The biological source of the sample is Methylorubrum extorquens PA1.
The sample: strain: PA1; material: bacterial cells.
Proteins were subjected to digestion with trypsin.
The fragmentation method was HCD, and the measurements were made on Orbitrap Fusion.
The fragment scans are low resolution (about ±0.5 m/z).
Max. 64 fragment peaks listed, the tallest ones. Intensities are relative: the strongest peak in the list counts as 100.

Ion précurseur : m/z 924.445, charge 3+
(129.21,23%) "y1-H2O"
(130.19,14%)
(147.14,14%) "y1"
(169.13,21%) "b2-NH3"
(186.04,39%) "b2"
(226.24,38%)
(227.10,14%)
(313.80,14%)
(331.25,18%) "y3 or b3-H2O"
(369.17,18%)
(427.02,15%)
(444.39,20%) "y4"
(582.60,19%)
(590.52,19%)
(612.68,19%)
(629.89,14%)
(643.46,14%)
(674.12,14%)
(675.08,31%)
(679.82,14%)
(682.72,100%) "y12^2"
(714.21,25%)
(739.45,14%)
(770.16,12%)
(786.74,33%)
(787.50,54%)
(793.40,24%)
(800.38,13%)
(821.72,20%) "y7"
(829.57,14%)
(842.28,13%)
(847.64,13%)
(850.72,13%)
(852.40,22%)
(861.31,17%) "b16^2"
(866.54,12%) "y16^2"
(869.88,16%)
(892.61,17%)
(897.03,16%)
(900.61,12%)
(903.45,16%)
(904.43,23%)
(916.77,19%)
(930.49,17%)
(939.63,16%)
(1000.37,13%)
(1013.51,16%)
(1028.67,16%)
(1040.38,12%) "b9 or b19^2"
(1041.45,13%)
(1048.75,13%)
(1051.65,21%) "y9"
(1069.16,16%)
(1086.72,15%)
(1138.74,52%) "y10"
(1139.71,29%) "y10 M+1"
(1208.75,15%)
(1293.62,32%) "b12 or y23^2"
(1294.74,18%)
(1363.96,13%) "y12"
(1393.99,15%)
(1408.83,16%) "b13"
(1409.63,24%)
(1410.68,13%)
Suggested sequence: GQYAGYRDEPGVDPQSETETFIALK, 0.99
Modifications: none; Molecular formula: C122H183N31O43; Matched intensity: 35%; Cleavages seen: 8 of 24; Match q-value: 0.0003; Observed mass: 2770.313 Da